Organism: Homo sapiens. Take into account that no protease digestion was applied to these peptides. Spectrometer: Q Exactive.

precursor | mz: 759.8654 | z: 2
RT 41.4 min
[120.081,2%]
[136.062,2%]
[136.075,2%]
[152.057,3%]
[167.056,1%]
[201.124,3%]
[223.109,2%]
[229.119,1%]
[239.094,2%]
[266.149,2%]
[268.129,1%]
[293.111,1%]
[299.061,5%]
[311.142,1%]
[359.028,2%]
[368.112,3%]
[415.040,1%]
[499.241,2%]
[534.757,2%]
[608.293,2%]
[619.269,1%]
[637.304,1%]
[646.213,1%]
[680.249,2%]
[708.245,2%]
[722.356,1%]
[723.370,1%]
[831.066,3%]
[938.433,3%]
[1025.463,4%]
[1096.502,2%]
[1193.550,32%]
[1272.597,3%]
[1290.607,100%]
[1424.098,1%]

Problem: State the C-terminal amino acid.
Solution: Glycine, written G.

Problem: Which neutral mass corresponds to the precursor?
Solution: Multiplying (m/z − 1.00728) by 2 gives a neutral mass of 1517.716 Da.

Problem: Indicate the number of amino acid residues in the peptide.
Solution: It has 15 residues.

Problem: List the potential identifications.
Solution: DLPPASSEARNSAFG
Probability correct: 99%

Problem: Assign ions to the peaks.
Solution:
* 120.081 = F immonium
* 201.124 = a2
* 223.109 = y2
* 229.119 = b2
* 266.149 = int. PPA
* 722.356 = y7
* 938.433 = y9
* 1025.463 = y10
* 1096.502 = y11
* 1193.550 = y12
* 1272.597 = y13-H2O
* 1290.607 = y13